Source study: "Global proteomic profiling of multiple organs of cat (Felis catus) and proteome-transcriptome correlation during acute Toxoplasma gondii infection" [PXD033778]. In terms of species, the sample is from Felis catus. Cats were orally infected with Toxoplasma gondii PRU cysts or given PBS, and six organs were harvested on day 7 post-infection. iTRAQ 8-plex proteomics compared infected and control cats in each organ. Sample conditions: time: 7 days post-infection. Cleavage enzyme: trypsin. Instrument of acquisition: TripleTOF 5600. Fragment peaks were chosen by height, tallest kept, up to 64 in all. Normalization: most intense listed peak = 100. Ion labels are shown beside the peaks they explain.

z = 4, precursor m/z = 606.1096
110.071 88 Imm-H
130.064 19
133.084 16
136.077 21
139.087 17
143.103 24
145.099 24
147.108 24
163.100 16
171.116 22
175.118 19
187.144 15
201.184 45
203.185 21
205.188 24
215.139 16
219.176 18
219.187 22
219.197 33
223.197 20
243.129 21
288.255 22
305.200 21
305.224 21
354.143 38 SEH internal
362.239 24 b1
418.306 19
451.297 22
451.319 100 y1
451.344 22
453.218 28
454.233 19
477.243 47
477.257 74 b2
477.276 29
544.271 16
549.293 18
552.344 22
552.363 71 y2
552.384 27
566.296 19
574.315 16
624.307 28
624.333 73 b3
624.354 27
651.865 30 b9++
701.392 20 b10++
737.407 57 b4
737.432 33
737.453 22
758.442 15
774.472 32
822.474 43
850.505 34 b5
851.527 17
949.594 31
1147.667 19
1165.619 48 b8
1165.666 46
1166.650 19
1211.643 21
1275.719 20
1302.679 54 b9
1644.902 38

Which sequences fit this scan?
(+304.21)-GDFLLVSEHVIELLTK(+304.21), probability 99%